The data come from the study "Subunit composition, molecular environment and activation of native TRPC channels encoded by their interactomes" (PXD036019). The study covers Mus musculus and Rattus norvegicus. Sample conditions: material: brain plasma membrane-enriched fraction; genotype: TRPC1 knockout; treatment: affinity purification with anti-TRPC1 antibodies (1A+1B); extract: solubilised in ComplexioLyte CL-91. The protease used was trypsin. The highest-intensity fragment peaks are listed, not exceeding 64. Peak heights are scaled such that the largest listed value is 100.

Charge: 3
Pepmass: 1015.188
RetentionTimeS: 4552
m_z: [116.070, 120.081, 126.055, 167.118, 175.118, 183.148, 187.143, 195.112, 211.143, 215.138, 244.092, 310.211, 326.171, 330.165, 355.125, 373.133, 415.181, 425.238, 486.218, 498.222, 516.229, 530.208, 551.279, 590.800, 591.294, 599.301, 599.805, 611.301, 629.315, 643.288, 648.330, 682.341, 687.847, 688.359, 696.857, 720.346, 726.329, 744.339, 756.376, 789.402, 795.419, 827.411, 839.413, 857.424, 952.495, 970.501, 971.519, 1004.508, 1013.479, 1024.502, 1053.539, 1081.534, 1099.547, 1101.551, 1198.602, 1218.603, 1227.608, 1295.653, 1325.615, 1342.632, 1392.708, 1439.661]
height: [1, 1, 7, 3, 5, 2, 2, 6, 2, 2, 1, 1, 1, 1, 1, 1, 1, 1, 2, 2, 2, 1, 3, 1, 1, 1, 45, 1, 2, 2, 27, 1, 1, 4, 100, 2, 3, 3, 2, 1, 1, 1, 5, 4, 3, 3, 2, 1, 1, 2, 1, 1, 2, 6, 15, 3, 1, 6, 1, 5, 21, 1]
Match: TLDGELDLLEQDPLVPPPPSQTPLSTDR (confident)
Modified residues: none | Formula: C133H215N33O48 | Monoisotopic mass: 3042.5397 Da | Matched intensity: 91% | Backbone bonds with an ion: 18 of 27 | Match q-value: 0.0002 | Protein: Striatin-interacting proteins 2 (Strip2, Q8C9H6) | Residues: 394-421 | Measured neutral mass: 3042.542 Da
Explained peaks: 175.118 = y(1), 688.359 = y(6), 789.402 = y(7), 1004.508 = y(9), 1101.551 = y(10), 551.279 = y(10)++, 1198.602 = y(11), 599.805 = y(11)++, 1295.653 = y(12), 648.330 = y(12)++, 1392.708 = y(13), 696.857 = y(13)++, 215.138 = b(2), 330.165 = b(3), 516.229 = b(5), 629.315 = b(6), 744.339 = b(7), 857.424 = b(8), 970.501 = b(9), 1099.547 = b(10), 1227.608 = b(11), 1342.632 = b(12), 590.800 = y(11)-H2O++, 687.847 = y(13)-H2O++, 498.222 = b(5)-H2O, 611.301 = b(6)-H2O, 726.329 = b(7)-H2O, 839.413 = b(8)-H2O, 952.495 = b(9)-H2O, 1081.534 = b(10)-H2O, 1325.615 = b(12)-NH3, 187.143 = a(2), 167.118 = int PP-CO, 183.148 = int PL-CO, 195.112 = int PP, 211.143 = int PL, 244.092 = int QD, 310.211 = int PLV, 326.171 = int DPL, 355.125 = int EQD-H2O, 373.133 = int EQD, 415.181 = int LDGE, 425.238 = int DPLV, 486.218 = int LEQD, 591.294 = y(11)-H2O++ 13C, 971.519 = b(9) 13C